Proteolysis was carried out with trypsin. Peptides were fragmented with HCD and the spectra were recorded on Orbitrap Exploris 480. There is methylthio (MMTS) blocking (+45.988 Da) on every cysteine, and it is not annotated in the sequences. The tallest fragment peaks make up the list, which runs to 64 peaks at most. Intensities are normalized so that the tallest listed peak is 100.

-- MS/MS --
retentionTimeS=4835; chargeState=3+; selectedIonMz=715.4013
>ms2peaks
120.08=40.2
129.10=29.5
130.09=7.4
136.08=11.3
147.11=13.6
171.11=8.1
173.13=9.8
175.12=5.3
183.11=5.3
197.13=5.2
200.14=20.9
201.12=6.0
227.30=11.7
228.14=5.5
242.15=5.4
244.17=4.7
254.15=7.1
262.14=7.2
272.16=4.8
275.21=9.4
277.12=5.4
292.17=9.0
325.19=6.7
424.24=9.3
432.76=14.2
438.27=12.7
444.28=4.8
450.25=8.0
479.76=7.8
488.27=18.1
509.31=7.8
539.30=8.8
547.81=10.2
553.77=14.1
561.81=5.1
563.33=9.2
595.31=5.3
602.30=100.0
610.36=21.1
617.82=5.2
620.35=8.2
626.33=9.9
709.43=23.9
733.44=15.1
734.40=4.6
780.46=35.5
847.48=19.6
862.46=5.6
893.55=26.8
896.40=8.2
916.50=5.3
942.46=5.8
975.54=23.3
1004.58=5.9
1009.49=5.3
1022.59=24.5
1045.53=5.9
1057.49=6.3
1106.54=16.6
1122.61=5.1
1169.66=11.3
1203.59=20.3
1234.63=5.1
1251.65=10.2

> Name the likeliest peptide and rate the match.
LGAAHLGLNQFELAVTAYKK (confidence 99%)

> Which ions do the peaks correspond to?
- 120.08: imm F
- 129.10: y1-H2O
- 130.09: y1-NH3
- 136.08: imm Y
- 147.11: y1
- 171.11: b2
- 173.13: internal-VT-CO
- 183.11: internal-VT-H2O
- 200.14: internal-LN-CO
- 201.12: internal-VT
- 228.14: internal-LN
- 242.15: b3
- 254.15: internal-AVT-H2O
- 272.16: internal-AVT
- 275.21: y2
- 277.12: internal-FE
- 292.17: internal-YK
- 424.24: b9^2+
- 438.27: y3
- 450.25: b5
- 479.76: b10-NH3^2+
- 488.27: b10^2+
- 509.31: y4
- 561.81: b11^2+
- 563.33: b6
- 610.36: y5
- 617.82: b12-NH3^2+
- 620.35: b7
- 626.33: b12^2+
- 709.43: y6
- 733.44: b8
- 780.46: y7
- 847.48: b9
- 893.55: y8
- 975.54: b10
- 1004.58: y9-H2O
- 1022.59: y9
- 1122.61: b11
- 1169.66: y10
- 1234.63: b12-NH3
- 1251.65: b12

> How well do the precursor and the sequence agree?
The theoretical value, m/z 715.4003, yields a relative error of +1.4 ppm.